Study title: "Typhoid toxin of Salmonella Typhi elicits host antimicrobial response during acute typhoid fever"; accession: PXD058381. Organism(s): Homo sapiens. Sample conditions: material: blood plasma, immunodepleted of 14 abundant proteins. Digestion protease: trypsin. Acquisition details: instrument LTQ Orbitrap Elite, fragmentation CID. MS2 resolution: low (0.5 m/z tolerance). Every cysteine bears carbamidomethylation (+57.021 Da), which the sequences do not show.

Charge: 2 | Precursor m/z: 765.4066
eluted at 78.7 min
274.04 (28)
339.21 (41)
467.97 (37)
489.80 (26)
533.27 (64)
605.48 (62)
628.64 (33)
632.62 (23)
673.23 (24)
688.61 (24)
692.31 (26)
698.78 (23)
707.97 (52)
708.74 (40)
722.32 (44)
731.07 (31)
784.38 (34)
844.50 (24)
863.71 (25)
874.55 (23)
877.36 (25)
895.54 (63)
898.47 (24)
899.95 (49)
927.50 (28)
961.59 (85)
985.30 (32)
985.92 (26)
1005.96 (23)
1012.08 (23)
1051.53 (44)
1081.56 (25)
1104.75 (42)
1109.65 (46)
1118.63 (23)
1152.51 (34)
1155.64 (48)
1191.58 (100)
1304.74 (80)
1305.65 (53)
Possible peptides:
  PQLSTEELVSLGEK - 90%
Modifications: none
Elemental formula: C66H112N16O25
Theoretical neutral mass: 1528.7985 Da
Precursor error: +0.1 ppm
Bond coverage: 6 of 13
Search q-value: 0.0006
Source protein: Afamin (AFM, P43652)
Residues: 440-453
Peak identities: y5 (533.27), y8 (874.55), y10 (1104.75), y11 (1191.58), y12 (1304.74), b3 (339.21), b8 (898.47), y12 13C (1305.65)